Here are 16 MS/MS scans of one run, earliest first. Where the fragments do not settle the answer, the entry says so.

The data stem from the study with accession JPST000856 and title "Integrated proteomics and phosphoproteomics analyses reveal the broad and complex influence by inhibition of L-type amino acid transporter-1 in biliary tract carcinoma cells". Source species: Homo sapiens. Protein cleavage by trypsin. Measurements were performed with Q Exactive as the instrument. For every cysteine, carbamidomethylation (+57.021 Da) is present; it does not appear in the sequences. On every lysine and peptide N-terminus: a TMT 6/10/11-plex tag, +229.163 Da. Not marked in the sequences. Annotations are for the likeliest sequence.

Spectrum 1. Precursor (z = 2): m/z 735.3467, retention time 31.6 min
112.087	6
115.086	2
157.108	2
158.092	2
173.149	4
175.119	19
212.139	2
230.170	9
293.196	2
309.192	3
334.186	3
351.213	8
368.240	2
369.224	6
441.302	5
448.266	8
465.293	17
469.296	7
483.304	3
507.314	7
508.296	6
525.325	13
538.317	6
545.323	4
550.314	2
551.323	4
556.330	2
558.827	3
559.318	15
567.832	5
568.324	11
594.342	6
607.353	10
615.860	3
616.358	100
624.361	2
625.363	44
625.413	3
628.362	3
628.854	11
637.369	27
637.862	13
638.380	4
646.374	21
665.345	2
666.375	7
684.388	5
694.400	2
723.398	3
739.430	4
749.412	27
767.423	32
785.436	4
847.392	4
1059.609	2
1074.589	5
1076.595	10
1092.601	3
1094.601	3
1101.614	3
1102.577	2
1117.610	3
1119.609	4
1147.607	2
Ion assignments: -
Match: not identified
Precursor neutral mass: 1468.679 Da

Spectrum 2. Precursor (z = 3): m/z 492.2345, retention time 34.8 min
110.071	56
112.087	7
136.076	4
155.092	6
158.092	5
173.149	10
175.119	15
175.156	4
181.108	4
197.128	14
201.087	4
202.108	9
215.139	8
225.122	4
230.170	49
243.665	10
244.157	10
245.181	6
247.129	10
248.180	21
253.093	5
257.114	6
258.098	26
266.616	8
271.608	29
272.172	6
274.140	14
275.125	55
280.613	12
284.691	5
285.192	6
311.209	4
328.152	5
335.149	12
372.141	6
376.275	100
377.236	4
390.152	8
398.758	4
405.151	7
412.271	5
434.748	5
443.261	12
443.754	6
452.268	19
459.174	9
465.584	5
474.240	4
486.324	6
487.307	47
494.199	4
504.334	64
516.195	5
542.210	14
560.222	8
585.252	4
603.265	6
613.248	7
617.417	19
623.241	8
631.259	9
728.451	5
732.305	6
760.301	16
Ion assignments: -
Match: none found
Precursor neutral mass: 1473.682 Da

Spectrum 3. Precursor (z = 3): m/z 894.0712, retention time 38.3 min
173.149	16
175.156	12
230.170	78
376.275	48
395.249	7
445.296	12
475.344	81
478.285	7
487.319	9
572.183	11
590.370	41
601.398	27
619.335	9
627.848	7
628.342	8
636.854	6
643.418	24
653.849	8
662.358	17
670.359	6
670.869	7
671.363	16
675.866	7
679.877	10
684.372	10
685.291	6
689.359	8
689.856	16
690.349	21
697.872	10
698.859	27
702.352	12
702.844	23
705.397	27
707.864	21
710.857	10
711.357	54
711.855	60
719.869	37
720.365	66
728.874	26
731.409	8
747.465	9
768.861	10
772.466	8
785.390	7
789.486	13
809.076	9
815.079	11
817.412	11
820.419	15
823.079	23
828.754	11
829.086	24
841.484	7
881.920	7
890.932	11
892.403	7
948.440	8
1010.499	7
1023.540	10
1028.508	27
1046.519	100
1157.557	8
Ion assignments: {"tag ion": 230.170, "y7": 705.397, "y8": 820.419}
Match: EDCQRFY[Phospho]REHEDSVVSASR picked at isotope +1
Match probability: 0.30
Alternative assignments: none found
Precursor neutral mass: 2679.192 Da (M+1 peak)

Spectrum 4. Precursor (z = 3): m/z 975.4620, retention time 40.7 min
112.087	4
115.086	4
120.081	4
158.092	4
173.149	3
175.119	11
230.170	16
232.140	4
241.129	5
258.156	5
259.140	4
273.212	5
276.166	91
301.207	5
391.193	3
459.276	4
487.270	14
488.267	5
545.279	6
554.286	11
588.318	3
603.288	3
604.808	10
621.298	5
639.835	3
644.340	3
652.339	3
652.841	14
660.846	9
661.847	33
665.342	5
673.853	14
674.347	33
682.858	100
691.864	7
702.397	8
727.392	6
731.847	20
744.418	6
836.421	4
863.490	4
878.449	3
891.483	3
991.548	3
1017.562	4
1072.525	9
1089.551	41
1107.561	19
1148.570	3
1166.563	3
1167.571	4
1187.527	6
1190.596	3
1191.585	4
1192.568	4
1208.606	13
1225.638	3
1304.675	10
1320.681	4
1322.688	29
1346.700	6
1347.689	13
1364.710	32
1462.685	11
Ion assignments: -
Match: no peptide assigned
Precursor neutral mass: 2923.364 Da

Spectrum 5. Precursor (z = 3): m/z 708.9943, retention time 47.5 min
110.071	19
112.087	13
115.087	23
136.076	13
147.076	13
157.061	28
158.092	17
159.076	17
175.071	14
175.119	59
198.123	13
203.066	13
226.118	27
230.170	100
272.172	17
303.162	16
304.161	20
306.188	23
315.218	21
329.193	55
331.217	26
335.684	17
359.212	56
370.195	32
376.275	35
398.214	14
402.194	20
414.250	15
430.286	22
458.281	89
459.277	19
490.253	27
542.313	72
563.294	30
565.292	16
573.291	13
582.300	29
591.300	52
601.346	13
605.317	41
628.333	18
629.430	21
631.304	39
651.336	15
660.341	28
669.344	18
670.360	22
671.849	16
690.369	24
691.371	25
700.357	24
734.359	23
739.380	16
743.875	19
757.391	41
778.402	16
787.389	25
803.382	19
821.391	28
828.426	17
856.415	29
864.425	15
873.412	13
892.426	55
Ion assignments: -
Match: unassigned
Precursor neutral mass: 2123.961 Da

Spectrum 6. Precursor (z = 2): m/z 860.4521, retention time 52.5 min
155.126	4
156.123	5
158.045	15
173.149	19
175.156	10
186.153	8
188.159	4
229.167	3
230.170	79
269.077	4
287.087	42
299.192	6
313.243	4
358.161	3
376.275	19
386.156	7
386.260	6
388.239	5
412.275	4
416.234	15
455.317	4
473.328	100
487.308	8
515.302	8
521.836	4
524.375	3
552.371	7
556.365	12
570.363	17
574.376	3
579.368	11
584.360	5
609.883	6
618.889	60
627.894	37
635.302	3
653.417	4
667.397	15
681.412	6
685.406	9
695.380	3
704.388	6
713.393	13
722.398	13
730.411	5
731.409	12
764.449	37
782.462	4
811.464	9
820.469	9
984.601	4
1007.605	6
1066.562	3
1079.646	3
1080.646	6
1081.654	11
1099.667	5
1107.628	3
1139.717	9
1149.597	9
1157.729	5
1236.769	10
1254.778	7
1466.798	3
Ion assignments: -
Match: not identified
Precursor neutral mass: 1718.890 Da

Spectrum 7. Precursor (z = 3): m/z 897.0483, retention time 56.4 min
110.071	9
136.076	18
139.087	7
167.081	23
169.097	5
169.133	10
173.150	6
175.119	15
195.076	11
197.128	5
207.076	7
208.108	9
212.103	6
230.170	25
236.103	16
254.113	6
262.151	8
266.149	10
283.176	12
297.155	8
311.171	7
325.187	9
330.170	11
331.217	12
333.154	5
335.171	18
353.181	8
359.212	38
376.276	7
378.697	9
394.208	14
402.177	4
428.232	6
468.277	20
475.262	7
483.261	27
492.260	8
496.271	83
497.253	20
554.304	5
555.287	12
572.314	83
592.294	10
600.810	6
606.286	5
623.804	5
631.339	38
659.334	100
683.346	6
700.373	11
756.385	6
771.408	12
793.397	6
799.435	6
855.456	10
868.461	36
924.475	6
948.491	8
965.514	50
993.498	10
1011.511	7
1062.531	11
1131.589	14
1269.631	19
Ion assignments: -
Match: no reliable match
Precursor neutral mass: 2688.123 Da

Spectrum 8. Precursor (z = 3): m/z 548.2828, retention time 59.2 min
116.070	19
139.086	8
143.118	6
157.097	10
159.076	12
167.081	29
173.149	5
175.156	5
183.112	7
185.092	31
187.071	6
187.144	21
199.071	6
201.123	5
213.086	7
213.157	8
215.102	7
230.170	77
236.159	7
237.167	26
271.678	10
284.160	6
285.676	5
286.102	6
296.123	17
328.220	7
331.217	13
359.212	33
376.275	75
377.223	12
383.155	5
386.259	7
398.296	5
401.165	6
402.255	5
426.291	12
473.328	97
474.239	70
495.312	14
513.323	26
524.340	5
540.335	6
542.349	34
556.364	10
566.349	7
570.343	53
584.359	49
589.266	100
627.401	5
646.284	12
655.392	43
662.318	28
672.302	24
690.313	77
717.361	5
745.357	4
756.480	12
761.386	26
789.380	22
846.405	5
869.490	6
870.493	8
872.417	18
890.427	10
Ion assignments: {"y2": 473.328, "tag ion": 230.170, "y1": 376.275, "b1": 359.212, "b4": 662.318, "y2(2+)": 237.167, "b6-18": 872.417, "a1": 331.217, "b6": 890.427, "y4-98(2+)": 328.220}
Match: EESSEVS[Phospho]LPK
Match probability: 0.50
Alternative assignments: none found
Precursor neutral mass: 1641.827 Da

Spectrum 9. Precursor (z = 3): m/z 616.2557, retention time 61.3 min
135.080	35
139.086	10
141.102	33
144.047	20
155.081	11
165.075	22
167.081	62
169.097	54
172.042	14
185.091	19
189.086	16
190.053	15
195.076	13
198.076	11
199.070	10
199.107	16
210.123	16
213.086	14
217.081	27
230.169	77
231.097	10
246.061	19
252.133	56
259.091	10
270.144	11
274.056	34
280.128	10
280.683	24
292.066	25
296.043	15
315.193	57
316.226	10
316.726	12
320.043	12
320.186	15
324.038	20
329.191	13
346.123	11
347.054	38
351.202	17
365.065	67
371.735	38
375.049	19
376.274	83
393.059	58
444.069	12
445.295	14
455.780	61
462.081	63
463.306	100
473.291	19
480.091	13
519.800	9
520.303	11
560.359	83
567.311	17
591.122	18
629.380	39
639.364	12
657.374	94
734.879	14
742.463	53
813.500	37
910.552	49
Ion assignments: -
Match: none found
Precursor neutral mass: 1845.745 Da

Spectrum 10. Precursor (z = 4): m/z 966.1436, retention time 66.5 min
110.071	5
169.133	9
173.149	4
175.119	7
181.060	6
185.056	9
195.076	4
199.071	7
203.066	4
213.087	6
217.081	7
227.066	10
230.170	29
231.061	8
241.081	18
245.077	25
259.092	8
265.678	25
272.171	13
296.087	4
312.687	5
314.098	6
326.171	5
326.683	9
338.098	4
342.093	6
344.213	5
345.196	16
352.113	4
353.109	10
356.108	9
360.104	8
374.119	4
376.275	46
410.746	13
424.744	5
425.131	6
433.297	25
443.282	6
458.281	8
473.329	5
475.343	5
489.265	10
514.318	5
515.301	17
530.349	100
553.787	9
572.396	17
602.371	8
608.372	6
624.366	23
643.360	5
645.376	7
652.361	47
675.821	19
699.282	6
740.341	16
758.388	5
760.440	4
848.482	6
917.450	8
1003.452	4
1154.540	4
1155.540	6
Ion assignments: {"y3": 530.349, "b4": 652.361, "y1": 376.275, "tag ion": 230.170, "ED internal": 245.077, "y2": 433.297, "y3(2+)": 265.678, "a4": 624.366, "b10(2+)": 675.821, "EE-18 internal": 241.081, "b3": 515.301, "b1": 345.196, "b11(2+)": 740.341, "ED-18 internal": 227.066, "b7(2+)": 489.265, "b8(2+)": 553.787, "b4(2+)": 326.683, "EED-18 internal": 356.108, "b2": 458.281, "DED internal": 360.104, "DD internal": 231.061, "EE internal": 259.092, "ED-28 internal": 217.081, "y4": 645.376, "DED-18 internal": 342.093, "PVEEED internal": 699.282, "DP internal": 213.087, "b6": 848.482, "b6(2+)": 424.744, "PVE internal": 326.171, "immonium H": 110.071, "EED internal": 374.119, "DD-28 internal": 203.066}
Match: DLGHPVEEEDELES[Phospho]GDQEDEDDES[Phospho]EDPGK
Match probability: 0.90
Alternative assignments: none found
Mass error: +5.5 ppm | Bond coverage: 13 of 28 | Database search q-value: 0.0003 | Taxon: Homo sapiens | Precursor neutral mass: 3860.545 Da

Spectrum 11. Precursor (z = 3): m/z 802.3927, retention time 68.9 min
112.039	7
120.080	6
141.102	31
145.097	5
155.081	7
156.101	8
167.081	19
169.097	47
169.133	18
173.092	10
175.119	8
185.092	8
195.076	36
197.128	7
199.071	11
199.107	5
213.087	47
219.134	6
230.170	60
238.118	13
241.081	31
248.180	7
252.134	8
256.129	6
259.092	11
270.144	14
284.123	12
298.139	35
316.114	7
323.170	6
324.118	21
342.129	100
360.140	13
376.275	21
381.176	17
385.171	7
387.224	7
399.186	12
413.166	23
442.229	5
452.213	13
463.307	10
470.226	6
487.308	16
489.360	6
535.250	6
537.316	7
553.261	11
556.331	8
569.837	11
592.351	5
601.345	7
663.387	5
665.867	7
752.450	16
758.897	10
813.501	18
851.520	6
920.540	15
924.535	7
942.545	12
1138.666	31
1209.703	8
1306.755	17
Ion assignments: -
Match: no confident match
Precursor neutral mass: 2404.156 Da

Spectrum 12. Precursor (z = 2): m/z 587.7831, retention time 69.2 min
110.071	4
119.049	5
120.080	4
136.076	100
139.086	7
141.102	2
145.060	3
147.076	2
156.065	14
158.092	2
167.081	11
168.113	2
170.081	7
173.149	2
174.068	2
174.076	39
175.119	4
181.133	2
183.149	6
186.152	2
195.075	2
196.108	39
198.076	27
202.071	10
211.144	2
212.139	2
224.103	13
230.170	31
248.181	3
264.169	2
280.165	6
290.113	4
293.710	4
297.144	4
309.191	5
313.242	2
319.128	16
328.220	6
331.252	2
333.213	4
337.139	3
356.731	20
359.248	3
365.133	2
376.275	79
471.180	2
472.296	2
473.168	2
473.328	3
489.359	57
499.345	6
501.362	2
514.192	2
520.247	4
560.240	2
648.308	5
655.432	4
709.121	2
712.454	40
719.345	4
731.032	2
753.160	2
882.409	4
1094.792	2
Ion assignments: -
Match: no confident match
Precursor neutral mass: 1173.552 Da

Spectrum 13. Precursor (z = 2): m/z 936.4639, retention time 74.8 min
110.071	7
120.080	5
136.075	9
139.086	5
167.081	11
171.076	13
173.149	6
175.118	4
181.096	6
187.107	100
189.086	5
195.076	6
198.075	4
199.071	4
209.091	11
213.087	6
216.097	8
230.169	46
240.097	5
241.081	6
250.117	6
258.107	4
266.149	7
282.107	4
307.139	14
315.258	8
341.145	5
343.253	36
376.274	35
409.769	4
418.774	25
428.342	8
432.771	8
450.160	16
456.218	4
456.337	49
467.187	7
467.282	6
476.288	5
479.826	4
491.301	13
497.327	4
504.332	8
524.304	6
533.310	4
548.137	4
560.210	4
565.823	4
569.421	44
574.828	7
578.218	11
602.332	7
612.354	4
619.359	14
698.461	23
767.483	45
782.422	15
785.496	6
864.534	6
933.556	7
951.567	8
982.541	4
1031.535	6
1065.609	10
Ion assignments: -
Match: not identified
Precursor neutral mass: 1870.913 Da

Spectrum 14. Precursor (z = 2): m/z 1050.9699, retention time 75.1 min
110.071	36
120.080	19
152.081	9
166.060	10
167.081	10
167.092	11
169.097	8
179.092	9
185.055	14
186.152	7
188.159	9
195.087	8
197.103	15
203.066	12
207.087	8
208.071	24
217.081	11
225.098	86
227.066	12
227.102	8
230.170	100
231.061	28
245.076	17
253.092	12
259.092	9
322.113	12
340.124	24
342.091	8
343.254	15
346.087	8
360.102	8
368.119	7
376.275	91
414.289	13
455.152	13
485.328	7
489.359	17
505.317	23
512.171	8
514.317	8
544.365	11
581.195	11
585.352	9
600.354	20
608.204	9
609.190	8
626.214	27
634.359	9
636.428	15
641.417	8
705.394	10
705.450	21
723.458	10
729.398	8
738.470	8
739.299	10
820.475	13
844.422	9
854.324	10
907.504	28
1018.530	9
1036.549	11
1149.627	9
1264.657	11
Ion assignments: -
Match: unassigned
Precursor neutral mass: 2099.925 Da

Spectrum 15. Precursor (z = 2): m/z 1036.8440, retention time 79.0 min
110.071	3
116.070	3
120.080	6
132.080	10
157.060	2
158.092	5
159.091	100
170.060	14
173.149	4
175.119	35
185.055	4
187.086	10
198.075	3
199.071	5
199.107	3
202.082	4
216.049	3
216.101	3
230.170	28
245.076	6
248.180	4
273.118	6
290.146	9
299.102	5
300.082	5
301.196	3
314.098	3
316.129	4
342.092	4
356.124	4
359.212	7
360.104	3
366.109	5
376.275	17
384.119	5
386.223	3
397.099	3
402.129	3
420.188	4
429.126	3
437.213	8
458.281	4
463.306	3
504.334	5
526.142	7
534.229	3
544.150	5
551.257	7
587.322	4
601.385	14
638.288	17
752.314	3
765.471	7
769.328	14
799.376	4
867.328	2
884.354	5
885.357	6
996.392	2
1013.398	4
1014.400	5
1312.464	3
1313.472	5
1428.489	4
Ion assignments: -
Match: no confident match
Precursor neutral mass: 2071.673 Da

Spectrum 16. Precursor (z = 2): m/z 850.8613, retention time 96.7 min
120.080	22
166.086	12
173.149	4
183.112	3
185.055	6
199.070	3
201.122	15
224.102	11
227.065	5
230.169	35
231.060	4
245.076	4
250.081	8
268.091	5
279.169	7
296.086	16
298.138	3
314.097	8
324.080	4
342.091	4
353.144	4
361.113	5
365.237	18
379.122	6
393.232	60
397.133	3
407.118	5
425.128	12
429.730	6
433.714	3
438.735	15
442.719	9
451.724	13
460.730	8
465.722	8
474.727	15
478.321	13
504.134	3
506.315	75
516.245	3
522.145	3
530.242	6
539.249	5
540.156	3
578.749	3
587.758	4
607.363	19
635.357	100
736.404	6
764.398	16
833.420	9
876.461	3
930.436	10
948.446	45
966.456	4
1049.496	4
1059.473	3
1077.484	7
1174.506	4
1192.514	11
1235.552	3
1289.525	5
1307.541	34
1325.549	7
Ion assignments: -
Match: unidentified
Precursor neutral mass: 1699.708 Da